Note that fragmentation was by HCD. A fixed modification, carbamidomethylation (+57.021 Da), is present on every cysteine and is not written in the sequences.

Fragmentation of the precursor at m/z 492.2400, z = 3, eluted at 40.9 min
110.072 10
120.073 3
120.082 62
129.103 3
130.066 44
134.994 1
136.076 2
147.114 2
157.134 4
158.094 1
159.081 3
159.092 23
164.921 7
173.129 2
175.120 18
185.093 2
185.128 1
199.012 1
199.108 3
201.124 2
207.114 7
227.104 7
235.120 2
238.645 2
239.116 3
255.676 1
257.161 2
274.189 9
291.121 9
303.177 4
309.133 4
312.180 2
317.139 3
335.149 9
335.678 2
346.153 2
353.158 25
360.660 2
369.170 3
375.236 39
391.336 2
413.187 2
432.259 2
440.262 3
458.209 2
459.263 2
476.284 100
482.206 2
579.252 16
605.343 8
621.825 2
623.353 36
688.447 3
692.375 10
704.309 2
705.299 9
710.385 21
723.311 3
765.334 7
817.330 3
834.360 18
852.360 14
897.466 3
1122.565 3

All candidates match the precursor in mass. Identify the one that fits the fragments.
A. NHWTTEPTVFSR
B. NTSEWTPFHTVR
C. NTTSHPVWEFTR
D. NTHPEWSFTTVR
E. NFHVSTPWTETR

D

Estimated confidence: good, 90%
Assigned peaks:
Imm-H 110.072
Imm-F 120.082
y1-NH3 158.094
Imm-W 159.092
int TV-CO 173.129
y1 175.120
int PE-CO 199.108
int TV 201.124
int PE 227.104
int HP 235.120
y4^2 238.645
int TH 239.116
y2-NH3 257.161
y2 274.189
y5-H2O^2 303.177
y5^2 312.180
b3-H2O 335.149
b3 353.158
y3 375.236
y4 476.284
b5 579.252
y5-H2O 605.343
y5 623.353
y6-H2O 692.375
y6 710.385
b6 765.334
b7-H2O 834.360
b7 852.360
y9 1122.565